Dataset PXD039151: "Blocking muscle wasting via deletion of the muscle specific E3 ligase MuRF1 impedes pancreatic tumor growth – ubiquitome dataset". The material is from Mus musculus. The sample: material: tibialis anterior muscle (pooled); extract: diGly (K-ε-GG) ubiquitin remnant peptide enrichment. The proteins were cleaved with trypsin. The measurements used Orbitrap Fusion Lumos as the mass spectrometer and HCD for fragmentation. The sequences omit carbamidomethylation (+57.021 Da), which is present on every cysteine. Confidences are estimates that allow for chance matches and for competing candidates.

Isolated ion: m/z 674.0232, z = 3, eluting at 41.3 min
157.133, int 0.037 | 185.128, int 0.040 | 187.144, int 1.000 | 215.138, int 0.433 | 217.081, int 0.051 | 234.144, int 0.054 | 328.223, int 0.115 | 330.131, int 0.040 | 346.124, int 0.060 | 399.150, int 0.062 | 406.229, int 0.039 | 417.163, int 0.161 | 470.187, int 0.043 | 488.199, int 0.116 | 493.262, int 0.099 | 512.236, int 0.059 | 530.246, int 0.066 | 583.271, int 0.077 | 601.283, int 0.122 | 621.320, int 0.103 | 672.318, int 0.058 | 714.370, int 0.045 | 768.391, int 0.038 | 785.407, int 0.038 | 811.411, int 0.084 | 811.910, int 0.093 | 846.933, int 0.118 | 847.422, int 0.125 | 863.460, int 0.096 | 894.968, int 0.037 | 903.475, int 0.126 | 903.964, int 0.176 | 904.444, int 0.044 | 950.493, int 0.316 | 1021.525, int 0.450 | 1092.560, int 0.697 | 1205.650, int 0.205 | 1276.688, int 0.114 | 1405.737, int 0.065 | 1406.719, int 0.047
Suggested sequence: TLLASEEAIAASK[GG]QSTASK
P(correct): 0.99
PTMs: a diglycine remnant of ubiquitin on K13
Matched intensity: 81%
Bonds covered: 14 of 18
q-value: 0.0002
Protein: Myomesin-1 (Myom1, Q62234)
Position in protein: 181-199
Measured neutral mass: 2019.048 Da
Order taken from the database: T1-L2, S5-E6, T16-A17, S18-K19
Peak identities: int. LA-CO 157.133, int. LA 185.128, a2 187.144, b2 215.138, int. SE 217.081, y2 234.144, b3 328.223, int. EEA 330.131, int. SEE 346.124, y4 406.229, int. ASEE 417.163, y5 493.262, y6 621.320, y15^2 811.411, y15^2 13C 811.910, y16^2 846.933, y7 863.460, y17-NH3^2 894.968, y17^2 903.475, y8 950.493, y9 1021.525, y10 1092.560, y11 1205.650, y12 1276.688, y13 1405.737